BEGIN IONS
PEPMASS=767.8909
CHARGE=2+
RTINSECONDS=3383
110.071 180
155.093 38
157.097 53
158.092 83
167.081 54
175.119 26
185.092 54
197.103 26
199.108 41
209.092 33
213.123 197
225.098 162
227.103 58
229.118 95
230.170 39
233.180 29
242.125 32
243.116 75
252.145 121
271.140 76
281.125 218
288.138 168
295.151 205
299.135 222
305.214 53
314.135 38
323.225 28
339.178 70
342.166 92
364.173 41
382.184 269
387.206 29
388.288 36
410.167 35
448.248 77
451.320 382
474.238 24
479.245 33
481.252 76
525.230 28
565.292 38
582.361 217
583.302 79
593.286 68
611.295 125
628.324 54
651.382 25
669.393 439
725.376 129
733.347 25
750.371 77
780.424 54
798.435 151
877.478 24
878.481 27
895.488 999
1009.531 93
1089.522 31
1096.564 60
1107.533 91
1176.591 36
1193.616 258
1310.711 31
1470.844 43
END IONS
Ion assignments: int. PS-CO (157.097) | int. PS-H2O (167.081) | int. PS (185.092) | int. EP-CO (199.108) | int. EP-H2O (209.092) | b2 (213.123) | int. EP (227.103) | int. VE (229.118) | int. PSN-H2O (281.125) | int. PSN (299.135) | intact tag (305.214) | int. EPS (314.135) | b3 (342.166) | y5²⁺ (448.248) | y1 (451.320) | int. PSNPE (525.230) | y2 (582.361) | y3-H2O (651.382) | y3 (669.393) | y4-H2O (780.424) | y4 (798.435) | y5-H2O (877.478) | y5-H2O iso1 (878.481) | y5 (895.488) | y6 (1009.531) | y7 (1096.564) | y8-NH3 (1176.591) | y8 (1193.616)
Rank 1: (+42.01)-AVEPSNPESMK(+304.21)
Assignment confidence: high
Mods: acetylation on the N-terminus and a TMTpro tag on K11
Error: +0.2 ppm
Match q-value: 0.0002
Precursor neutral mass: 1533.767 Da
Order taken from the database: A1-V2

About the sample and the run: Organism of origin: Rattus norvegicus. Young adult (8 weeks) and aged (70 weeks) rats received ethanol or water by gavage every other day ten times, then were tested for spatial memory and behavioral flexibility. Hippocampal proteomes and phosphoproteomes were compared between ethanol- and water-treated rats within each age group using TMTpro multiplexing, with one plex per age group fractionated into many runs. Sample conditions: material: hippocampus; time: aged (70 weeks old at start); tmt mix: ethanol gavage and water gavage rats; fraction: 7. The protease here was trypsin. Which instrument? Q Exactive HF.